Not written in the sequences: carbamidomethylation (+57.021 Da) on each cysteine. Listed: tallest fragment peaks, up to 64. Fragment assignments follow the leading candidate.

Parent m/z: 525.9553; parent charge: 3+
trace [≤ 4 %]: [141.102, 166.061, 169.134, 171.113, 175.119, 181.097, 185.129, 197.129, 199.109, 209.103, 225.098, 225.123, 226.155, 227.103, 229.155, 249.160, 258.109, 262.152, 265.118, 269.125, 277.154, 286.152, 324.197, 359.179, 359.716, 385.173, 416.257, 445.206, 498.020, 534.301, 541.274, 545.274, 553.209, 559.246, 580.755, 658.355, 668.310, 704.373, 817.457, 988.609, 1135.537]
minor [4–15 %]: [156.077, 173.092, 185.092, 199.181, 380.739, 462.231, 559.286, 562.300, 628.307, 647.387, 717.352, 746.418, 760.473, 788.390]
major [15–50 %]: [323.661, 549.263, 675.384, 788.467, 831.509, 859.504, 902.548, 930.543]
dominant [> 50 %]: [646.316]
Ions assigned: 262.152 y2 +RS; 462.231 y4 +AE; 549.263 y5 +S; 646.316 y6 +P; 323.661 y6++; 717.352 y7 +A; 359.179 y7++; 788.390 y8 +A; 286.152 b2 +ER; 562.300 b4 +LY; 675.384 b5 +L; 788.467 b6 +L; 859.504 b7 +A; 930.543 b8 +A; 445.206 y4-NH3; 628.307 y6-H2O; 269.125 b2-NH3; 545.274 b4-NH3; 658.355 b5-NH3; 534.301 a4; 647.387 a5; 760.473 a6; 831.509 a7; 902.548 a8; 185.092 PS internal; 185.129 LA internal; 249.160 LY-CO internal; 277.154 LY internal; 385.173 PSAE internal; 541.274 PSAER internal
Top hit: ERLYLLAAPSAERS, 99%
PTMs: none | Chemical formula: C69H114N20O22 | Monoisotopic mass: 1574.8417 Da | Precursor error: +1.5 ppm | Bond coverage: 9 of 13 | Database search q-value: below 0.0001 | From protein: Docking protein 2 (Dok2, O70469) | Position in protein: 93-106 | Protein's organism: Mus musculus | Observed mass: 1574.844 Da

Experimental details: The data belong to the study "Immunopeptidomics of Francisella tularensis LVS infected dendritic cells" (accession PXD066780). MHC-II (I-Ab) complexes were immunoprecipitated with Y-3P antibody, acid-eluted and cleaned by SCX and C18 solid-phase extraction. Bacterial pellets were lysed in SDC and digested with Lys-C/trypsin. Nano-LC C18 reversed phase with positive-mode HCD DDA on a Q Exactive. No enzymatic digestion preceded the measurement of these peptides. The mass spectrometer used for acquisition was Q Exactive.